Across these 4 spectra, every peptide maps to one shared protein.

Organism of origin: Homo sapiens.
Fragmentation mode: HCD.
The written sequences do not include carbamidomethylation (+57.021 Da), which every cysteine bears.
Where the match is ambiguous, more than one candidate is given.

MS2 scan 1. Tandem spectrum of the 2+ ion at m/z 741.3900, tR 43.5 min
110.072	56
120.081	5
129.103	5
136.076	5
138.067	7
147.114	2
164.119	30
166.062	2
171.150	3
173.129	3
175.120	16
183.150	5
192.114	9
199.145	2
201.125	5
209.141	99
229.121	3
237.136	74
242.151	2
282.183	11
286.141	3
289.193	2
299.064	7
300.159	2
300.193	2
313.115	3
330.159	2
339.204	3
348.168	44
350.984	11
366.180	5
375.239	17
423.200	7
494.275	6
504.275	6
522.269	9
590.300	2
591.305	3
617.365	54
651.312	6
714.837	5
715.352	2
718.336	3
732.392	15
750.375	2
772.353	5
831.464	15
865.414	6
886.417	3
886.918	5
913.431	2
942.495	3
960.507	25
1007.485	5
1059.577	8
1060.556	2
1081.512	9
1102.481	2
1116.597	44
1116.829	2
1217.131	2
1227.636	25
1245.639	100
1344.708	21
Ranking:
1) HVEGVEVDLESIR: 0.99
Annotation: 110.07 imm(H) | 173.13 int SI-CO | 175.12 y1 | 201.13 int SI | 209.14 a2 | 229.12 int VE | 237.14 b2 | 286.14 int VEG | 348.17 b3-H2O | 366.18 b3 | 375.24 y3 | 423.20 b4 | 494.28 a5 | 504.28 y4 | 522.27 b5 | 617.37 y5 | 651.31 b6 | 732.39 y6 | 750.38 b7 | 831.46 y7 | 865.41 b8 | 942.50 y8-H2O | 960.51 y8 | 1059.58 y9 | 1116.60 y10 | 1227.64 y11-H2O | 1245.64 y11 | 1344.71 y12

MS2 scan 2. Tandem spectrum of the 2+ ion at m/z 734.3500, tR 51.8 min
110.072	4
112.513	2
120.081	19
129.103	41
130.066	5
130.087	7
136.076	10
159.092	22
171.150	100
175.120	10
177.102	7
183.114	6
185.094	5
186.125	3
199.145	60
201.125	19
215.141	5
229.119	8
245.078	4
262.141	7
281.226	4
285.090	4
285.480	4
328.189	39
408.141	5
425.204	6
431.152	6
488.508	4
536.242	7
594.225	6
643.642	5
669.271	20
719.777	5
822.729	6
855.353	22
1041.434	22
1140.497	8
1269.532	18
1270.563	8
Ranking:
1) VVEVWWDEYKD: 0.90
Annotation: 136.08 imm(Y) | 159.09 imm(W) | 171.15 a2 | 199.15 b2 | 201.13 int VE-CO | 229.12 int VE | 245.08 int DE | 262.14 y2 | 328.19 b3 | 408.14 int DEY | 425.20 y3 | 536.24 y4-H2O | 594.23 int WDEY | 669.27 y5 | 855.35 y6 | 1041.43 y7 | 1140.50 y8 | 1269.53 y9

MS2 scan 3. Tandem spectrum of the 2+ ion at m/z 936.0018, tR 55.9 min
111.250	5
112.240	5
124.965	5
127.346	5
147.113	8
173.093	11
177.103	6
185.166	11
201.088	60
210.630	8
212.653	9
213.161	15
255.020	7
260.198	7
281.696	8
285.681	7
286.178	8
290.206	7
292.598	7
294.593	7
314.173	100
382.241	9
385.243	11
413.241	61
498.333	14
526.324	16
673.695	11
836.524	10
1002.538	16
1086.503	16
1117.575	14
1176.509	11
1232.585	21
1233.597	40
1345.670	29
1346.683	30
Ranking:
1) AEIVLIDDFSNKEHLK: 0.99
Annotation: 147.11 y1 | 173.09 a2 | 185.17 int IV-CO | 201.09 b2 | 213.16 int IV | 260.20 y2 | 286.18 a3 | 314.17 b3 | 385.24 a4 | 413.24 b4 | 498.33 a5 | 526.32 b5 | 1002.54 y8 | 1117.58 y9 | 1232.59 y10 | 1345.67 y11 | 1346.68 y11 isotope

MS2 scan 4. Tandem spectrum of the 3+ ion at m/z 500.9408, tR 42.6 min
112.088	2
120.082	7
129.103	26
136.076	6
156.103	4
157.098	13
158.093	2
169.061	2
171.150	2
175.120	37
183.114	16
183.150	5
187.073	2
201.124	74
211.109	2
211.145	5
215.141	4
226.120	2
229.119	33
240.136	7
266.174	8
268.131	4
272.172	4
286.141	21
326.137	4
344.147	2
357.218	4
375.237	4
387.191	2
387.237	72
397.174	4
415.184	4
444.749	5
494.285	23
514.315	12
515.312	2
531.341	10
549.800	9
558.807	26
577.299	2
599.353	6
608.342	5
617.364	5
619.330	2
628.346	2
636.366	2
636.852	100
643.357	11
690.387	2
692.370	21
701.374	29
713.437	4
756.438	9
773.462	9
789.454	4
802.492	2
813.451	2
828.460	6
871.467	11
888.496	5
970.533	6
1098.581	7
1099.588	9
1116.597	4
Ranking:
1) VEGVEVDLESIRR: 0.99
Annotation: 112.09 imm(R-NH3) | 129.10 int GV-CO | 157.10 int GV | 158.09 y1-NH3 | 169.06 int EG-H2O | 175.12 y1 | 187.07 int EG | 201.12 a2 | 211.11 b2-H2O | 229.12 b2 | 266.17 y4 2+ | 268.13 b3-H2O | 286.14 b3 | 326.14 int EVD-H2O | 344.15 int EVD | 387.24 y6 2+ | 415.18 int EGVE | 444.75 y7 2+ | 494.29 y8 2+ | 514.32 y4-NH3 | 531.34 y4 | 549.80 y9-H2O 2+ | 558.81 y9 2+ | 608.34 y10 2+ | 628.35 y11-NH3 2+ | 636.85 y11 2+ | 643.36 y5-NH3 | 692.37 y12-H2O 2+ | 701.37 y12 2+ | 756.44 y6-NH3 | 773.46 y6 | 871.47 y7-NH3 | 888.50 y7 | 970.53 y8-NH3 | 1099.59 y9-NH3 | 1116.60 y9

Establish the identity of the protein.
N-acetylgalactosaminyltransferase 7 (GALNT7, Q86SF2).

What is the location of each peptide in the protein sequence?
HVEGVEVDLESIR (74-86), VEGVEVDLESIRR (75-87), AEIVLIDDFSNKEHLK (240-255), VVEVWWDEYKD (468-478).

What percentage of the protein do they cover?
Coverage 6% (41/657 residues).